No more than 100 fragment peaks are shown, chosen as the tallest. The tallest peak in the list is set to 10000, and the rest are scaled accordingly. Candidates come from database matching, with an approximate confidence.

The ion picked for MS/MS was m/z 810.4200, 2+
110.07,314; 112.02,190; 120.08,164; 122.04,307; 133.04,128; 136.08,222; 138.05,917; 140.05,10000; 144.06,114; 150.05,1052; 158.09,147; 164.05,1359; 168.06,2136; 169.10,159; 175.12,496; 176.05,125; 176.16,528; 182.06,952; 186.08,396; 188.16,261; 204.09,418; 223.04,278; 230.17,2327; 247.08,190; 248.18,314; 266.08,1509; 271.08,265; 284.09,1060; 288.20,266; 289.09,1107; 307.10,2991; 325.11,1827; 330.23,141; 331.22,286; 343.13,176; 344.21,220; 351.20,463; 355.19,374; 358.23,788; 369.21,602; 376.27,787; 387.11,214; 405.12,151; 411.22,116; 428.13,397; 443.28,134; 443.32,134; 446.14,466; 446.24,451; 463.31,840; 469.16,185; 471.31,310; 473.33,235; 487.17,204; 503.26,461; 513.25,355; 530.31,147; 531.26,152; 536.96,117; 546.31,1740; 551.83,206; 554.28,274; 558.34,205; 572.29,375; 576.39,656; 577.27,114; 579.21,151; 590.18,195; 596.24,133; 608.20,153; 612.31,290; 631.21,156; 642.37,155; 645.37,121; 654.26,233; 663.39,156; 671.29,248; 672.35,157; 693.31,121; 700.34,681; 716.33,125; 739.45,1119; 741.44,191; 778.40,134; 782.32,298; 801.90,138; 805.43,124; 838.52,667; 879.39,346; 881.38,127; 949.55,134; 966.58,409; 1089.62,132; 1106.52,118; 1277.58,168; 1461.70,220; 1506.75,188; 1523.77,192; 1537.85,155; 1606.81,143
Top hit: (+229.16)-TDGC(+47.98)QVYLSK(+229.16)
Confidence: about even
Precursor neutral mass: 1618.825 Da
Peaks accounted for:
y1+	376.27
y2+	463.31
y3+	576.39
y4+	739.45
y5+	838.52
y6+	966.58
b1+	331.22
b2+	446.24
b3+	503.26
b4+	654.26
b5+	782.32
b6+	881.38
y6-NH3+	949.55
precursor-NH3++	801.90
imm. Y	136.08
tag ion	230.17

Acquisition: The material is from Nematostella vectensis. Sample conditions: material: decellularized mesoglea (extracellular matrix). For digestion, trypsin was used. The experiment used Q Exactive as its mass spectrometer.